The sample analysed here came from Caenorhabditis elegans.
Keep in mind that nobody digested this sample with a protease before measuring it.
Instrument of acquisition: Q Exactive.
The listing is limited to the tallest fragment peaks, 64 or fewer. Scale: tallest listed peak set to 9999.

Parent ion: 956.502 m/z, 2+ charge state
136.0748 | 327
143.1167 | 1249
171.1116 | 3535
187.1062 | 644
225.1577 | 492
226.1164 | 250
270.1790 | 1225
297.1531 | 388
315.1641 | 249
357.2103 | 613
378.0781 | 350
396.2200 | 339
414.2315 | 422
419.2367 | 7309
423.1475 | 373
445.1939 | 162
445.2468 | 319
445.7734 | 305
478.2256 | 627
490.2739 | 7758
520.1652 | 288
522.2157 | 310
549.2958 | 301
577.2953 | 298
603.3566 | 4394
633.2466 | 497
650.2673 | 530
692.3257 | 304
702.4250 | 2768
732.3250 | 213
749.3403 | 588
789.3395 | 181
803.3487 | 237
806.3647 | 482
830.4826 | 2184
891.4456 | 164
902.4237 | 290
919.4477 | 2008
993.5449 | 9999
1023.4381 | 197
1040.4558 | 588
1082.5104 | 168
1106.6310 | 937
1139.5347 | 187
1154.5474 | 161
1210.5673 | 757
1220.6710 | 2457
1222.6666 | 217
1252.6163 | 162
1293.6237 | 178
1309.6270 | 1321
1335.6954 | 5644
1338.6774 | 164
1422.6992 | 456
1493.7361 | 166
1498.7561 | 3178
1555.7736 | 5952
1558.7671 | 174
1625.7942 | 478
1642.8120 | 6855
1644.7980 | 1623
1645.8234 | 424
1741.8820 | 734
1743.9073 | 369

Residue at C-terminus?
Residue: phenylalanine (F).

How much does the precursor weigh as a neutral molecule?
By the relation M = (m/z − 1.00728) × 2, M is 1910.989 Da.

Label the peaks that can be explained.
y3 +PRF 419.24
y4 +A 490.27
y5 +L 603.36
y6 +V 702.43
y7 +Q 830.48
y8 +Y 993.54
y9 +I 1106.63
y10 +N 1220.67
y11 +D 1335.70
y12 +Y 1498.76
y13 +G 1555.77
y14 +S 1642.81
y15 +V 1741.88
b2 +AV 171.11
b3 +V 270.18
b4 +S 357.21
b5 +G 414.23
b6 +Y 577.30
b7 +D 692.33
b8 +N 806.36
b9 +I 919.45
b10 +Y 1082.51
b11 +Q 1210.57
b12 +V 1309.63
y14-NH3 1625.79
b5-H2O 396.22
b8-NH3 789.34
b9-NH3 902.42
a2 143.12
a6 549.30
a9 891.45
internal-VS 187.11
internal-SGYD 423.15
immonium Y 136.07

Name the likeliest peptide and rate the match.
1. AVVSGYDNIYQVLAPRF (confidence 0.99)

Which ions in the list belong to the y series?
y3, y4, y5, y6, y7, y8, y9, y10, y11, y12, y13, y14 and y15.

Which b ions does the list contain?
b2, b3, b4, b5, b6, b7, b8, b9, b10, b11 and b12.